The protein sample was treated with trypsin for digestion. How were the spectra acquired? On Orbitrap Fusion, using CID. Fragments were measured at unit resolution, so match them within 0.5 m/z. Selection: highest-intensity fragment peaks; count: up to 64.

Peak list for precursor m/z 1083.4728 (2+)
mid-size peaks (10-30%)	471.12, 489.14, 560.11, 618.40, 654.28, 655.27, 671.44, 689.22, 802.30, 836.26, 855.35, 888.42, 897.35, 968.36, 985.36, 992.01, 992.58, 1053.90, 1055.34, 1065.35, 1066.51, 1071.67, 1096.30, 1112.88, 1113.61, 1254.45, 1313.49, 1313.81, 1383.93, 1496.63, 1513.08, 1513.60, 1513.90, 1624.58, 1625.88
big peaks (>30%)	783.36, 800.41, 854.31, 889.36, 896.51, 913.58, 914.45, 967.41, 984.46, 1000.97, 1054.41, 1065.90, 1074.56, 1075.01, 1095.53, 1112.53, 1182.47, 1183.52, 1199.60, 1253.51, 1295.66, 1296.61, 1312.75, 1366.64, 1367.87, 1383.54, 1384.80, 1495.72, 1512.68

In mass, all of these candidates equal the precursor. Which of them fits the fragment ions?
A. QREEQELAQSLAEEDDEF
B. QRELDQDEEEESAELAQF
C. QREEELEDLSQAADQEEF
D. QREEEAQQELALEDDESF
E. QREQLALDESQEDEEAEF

Choice A (QREEQELAQSLAEEDDEF). Count of matched b and y ions: 19 for A, 1 for B, 2 for C, 4 for D and 4 for E.

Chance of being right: 99%
Peaks accounted for: b5-NH3 or y5 = 654.28; b5 = 671.44; y6 or b6-NH3 = 783.36; b6 = 800.41; y7-H2O = 836.26; y7 = 854.31; y7 isotope = 855.35; b7-NH3 = 896.51; b7-NH3 isotope = 897.35; b7 = 913.58; b7 isotope = 914.45; y8 = 967.41; y8 isotope = 968.36; b8 = 984.46; b8 isotope = 985.36; b17++ = 1000.97; y9 = 1054.41; y9 isotope = 1055.34; prec-H2O++ = 1074.56; b9-NH3 = 1095.53; b9 = 1112.53; y10 = 1182.47; y10 isotope = 1183.52; b10 = 1199.60; y11 = 1253.51; y11 isotope = 1254.45; b11-NH3 = 1295.66; b11-NH3 isotope = 1296.61; b11 = 1312.75; y12 = 1366.64; b12 = 1383.54; y13 = 1495.72; y13 isotope = 1496.63; b13 = 1512.68